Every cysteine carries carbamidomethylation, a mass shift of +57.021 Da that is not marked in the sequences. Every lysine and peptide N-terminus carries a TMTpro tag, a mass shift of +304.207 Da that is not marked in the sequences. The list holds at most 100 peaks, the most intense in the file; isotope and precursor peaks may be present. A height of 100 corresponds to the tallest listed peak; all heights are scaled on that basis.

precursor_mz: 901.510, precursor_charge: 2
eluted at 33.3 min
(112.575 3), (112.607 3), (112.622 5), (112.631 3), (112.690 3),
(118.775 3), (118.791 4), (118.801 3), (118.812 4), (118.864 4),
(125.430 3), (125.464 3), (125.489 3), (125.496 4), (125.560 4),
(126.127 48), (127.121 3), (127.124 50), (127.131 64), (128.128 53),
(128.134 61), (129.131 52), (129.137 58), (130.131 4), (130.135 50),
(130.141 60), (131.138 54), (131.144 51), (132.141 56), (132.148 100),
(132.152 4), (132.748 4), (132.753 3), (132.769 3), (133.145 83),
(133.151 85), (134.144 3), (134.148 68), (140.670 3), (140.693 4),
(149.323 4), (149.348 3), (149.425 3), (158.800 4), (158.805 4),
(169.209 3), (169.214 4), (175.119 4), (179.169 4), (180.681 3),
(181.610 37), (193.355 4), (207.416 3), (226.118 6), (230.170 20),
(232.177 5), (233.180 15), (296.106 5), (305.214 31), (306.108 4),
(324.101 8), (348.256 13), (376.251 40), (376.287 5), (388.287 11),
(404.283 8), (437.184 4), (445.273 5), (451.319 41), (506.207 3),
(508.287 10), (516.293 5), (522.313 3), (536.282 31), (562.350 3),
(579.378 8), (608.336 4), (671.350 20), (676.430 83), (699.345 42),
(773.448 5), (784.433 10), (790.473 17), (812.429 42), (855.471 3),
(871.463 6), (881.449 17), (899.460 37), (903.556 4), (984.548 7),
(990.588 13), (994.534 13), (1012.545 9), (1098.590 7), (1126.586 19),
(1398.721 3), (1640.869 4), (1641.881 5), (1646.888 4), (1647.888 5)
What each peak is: 451.319 is y_1; 579.378 is y_2; 676.430 is y_3; 790.473 is y_4; 903.556 is y_5; 990.588 is y_6; 376.251 is b_1; 536.282 is b_2; 699.345 is b_3; 812.429 is b_4; 899.460 is b_5; 1012.545 is b_6; 1126.586 is b_7; 562.350 is y_2-NH3; 773.448 is y_4-NH3; 881.449 is b_5-H2O; 994.534 is b_6-H2O; 348.256 is a_1; 508.287 is a_2; 671.350 is a_3; 784.433 is a_4; 871.463 is a_5; 984.548 is a_6; 1098.590 is a_7; 226.118 is int(PQ); 296.106 is int(CY-CO); 324.101 is int(CY); 437.184 is int(CYL); 305.214 is whole tag; 126.127 is tag reporter; 127.121 is tag reporter; 127.124 is tag reporter; 127.131 is tag reporter; 128.128 is tag reporter; 128.134 is tag reporter; 129.131 is tag reporter; 129.137 is tag reporter; 130.131 is tag reporter; 130.135 is tag reporter; 130.141 is tag reporter; 131.138 is tag reporter; 131.144 is tag reporter; 132.141 is tag reporter; 132.148 is tag reporter; 132.152 is tag reporter; 133.145 is tag reporter; 133.151 is tag reporter; 134.144 is tag reporter; 134.148 is tag reporter
Interpretation: ACYLSINPQK, very high
Mods: only the fixed ones; Matched intensity: 86%; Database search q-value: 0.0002; Measured neutral mass: 1801.005 Da; Residues whose order the peaks leave open: none

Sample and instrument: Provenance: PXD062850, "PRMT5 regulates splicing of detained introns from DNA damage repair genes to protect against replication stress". Source species: Homo sapiens. Recorded for this sample: material: Merkel cell carcinoma cells. The peptides come from proteins digested with trypsin. Data were collected with HCD fragmentation on Orbitrap Eclipse.